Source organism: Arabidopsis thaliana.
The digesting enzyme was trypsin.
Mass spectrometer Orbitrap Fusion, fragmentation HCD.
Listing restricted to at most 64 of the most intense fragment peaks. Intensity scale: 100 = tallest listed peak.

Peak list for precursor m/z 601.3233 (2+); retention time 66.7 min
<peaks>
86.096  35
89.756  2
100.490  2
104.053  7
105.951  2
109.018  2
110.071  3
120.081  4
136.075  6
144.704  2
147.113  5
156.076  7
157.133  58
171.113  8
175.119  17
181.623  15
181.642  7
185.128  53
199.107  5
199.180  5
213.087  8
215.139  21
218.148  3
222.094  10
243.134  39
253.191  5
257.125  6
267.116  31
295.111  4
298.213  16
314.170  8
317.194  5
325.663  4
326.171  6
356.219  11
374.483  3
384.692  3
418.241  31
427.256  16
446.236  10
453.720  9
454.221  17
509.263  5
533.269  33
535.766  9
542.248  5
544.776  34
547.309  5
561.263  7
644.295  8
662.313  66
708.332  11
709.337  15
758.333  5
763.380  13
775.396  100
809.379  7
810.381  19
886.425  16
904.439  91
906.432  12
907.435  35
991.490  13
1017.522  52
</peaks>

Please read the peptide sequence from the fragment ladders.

The uncharged mass of the precursor at m/z 601.3233 (2+) is 1200.632 Da.

y series, C-terminal residue first, counted from water plus a proton (19.018):
y1 175.119: +156.101 = R
y3 317.194: +142.075 = a gap consistent with A + A
y4 418.241: +101.047 = T
y5 533.269: +115.028 = D
y6 662.313: +129.044 = E
y7 775.396: +113.083 = L/I
y8 904.439: +129.043 = E
y9 1017.522: +113.083 = L/I
Mass difference, last y ion to MH+: 184.12 = possibly A + L/I

b series read N-terminus first; origin at a proton (1.007):
b2 185.128: +184.121 = possibly A + L/I
b3 298.213: +113.085 = L/I
b4 427.256: +129.043 = E

The steps fix (184.121 Da)LELEDT(142.075 Da)R, where a mass stands for residues that they leave open. Leu and Ile weigh the same, so both are written L.

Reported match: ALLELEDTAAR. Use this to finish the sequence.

Gap 184.121 -> AL (184.121)
Gap 142.075 -> AA (142.074)
Calculated mass 1200.635 Da; observed 1200.632 Da.

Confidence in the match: 99%
What each peak is:
imm(L/I): 86.096
a2: 157.133
y1: 175.119
b2: 185.128
internal-LE-28: 215.139
internal-LE: 243.134
b3: 298.213
y3: 317.194
internal-LLE: 356.219
y4: 418.241
b4: 427.256
y9^2: 509.263
y5: 533.269
y6-18: 644.295
y6: 662.313
y7: 775.396
y8-18: 886.425
y8: 904.439
y9: 1017.522